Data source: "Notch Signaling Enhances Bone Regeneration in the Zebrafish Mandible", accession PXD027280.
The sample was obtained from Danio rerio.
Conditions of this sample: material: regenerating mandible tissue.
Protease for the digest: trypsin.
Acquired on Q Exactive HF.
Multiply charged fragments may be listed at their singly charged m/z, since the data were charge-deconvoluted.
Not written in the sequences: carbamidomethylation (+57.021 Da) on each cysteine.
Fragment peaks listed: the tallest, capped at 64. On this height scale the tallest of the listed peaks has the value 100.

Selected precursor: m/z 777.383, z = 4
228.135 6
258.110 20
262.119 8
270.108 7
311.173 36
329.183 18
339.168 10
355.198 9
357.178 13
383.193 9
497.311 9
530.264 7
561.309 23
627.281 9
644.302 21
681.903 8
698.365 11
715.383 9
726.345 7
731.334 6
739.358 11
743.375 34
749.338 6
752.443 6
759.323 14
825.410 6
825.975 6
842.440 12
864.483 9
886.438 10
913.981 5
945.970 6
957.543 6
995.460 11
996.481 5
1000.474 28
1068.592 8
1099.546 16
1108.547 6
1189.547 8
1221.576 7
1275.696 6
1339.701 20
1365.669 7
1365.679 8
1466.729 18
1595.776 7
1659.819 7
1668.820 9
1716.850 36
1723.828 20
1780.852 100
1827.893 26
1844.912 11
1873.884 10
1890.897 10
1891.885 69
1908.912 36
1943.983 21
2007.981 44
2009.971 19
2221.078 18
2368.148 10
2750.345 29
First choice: EAGVPDGLFNVVQGGAETGSLLCHHPM(+15.99)VAK
Assignment confidence: high
Formula: C134H212N38O43S2; Monoisotopic mass: 3105.5012 Da; From protein: 4-trimethylaminobutyraldehyde dehydrogenase A (aldh9a1a, Q7ZVB2); Residues: 212-241; Taxon: Danio rerio; Observed mass: 3105.503 Da; Order not fixed by the main ion series: E1-G3, P5-L8, G15-A16, G19-L21, C23-H24, P26-K30
Matched peaks: int(VQ) 228.135, b3 258.110, int(FN) 262.119, int(PDG) 270.108, a4 329.183, b4-H2O 339.168, b4 357.178, int(PDGL) 383.193, y5-CH4SO 497.311, int(PDGLF) 530.264, y5 561.309, int(PDGLFN) 644.302, y6 698.365, b8 739.358, b9 886.438, y8 995.460, b10 1000.474, b11 1099.546, y9 1108.547, y12 1365.679, y13 1466.729, y14 1595.776, y17-CH4SO 1716.850, y16 1723.828, y17 1780.852, y18-CH4SO 1844.912, y18-H2O 1890.897, y18-NH3 1891.885, y18 1908.912, y19-CH4SO 1943.983, y19 2007.981, y21 2221.078, y22 2368.148, y26 2750.345